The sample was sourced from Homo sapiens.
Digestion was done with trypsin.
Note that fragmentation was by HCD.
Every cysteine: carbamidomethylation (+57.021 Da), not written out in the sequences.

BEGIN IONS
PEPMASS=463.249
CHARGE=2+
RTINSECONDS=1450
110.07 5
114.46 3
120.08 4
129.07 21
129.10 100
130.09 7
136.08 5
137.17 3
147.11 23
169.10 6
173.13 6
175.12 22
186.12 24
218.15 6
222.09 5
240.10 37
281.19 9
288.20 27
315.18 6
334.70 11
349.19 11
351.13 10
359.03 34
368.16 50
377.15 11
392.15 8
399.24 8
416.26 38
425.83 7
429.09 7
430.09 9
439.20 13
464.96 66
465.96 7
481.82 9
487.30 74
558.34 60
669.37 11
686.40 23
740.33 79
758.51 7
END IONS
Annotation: y1 +R (175.12), y2 +I (288.20), y3 +Q (416.26), y4 +A (487.30), y5 +A (558.34), y6 +Q (686.40), b2 +[-17.0265]-QQ (240.10), b3 +Q (368.16), b4 +A (439.20), y3-NH3 (399.24), y6-NH3 (669.37), b2-H2O (222.09), b3-NH3 (351.13)
Ranking:
- [-17.0265]-QQQAAQIR: 0.99
PTMs: cyclisation to pyroglutamate on the N-terminus
Calculated monoisotopic mass: 924.4777 Da
Matched intensity: 43%
Protein: Leucine-rich repeat and coiled-coil domain-containing protein 1 (LRRCC1, Q9C099)
Taxon: Homo sapiens